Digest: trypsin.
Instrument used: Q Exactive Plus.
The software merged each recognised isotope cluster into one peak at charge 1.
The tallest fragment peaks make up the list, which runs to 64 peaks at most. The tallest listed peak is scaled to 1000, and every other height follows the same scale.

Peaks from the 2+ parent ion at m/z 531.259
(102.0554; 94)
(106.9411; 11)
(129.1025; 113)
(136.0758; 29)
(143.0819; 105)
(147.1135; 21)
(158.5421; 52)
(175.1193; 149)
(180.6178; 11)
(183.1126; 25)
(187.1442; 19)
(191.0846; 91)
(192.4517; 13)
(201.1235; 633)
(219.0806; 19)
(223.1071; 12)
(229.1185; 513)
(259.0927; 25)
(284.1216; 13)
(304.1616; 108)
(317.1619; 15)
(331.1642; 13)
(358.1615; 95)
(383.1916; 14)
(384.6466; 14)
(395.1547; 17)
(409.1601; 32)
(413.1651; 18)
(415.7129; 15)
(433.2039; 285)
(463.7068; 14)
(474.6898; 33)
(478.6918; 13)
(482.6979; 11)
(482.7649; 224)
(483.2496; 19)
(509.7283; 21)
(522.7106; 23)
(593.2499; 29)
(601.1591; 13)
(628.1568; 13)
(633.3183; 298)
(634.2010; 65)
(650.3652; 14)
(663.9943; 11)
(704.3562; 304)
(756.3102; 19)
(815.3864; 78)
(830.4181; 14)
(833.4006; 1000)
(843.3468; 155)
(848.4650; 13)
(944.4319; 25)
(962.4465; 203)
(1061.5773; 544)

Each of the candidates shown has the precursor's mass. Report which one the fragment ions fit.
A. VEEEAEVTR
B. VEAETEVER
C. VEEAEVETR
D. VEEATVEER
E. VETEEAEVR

D
Ion types: b and y; matched: 6 for A, 7 for B, 8 for C, 10 for D and 4 for E.

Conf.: very strong
Interpreted peaks:
* 102.06 = imm(E)
* 175.12 = y1
* 201.12 = a2
* 229.12 = b2
* 259.09 = int EE
* 304.16 = y2
* 317.16 = y5++
* 358.16 = b3
* 433.20 = y3
* 633.32 = y5
* 704.36 = y6
* 815.39 = y7-H2O
* 833.40 = y7
* 944.43 = y8-H2O
* 962.45 = y8